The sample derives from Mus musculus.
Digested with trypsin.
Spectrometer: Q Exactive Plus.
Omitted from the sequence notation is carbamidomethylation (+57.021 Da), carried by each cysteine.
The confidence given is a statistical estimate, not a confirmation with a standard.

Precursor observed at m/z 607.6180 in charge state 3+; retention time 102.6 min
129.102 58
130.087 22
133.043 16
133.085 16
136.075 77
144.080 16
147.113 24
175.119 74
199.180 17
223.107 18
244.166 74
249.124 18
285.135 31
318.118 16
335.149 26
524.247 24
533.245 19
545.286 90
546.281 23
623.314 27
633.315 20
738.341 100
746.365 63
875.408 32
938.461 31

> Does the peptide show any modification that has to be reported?
No reportable modification.

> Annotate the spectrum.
[(545.286, "y4"), (175.119, "y1"), (746.365, "y6"), (875.408, "b7"), (285.135, "b2"), (335.149, "y2"), (533.245, "b4"), (133.043, "immonium C(cam)"), (318.118, "y2-NH3")]

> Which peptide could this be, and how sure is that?
FHTFVQDAESNPLCR, near certain, 99%

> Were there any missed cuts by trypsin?
Zero missed sites.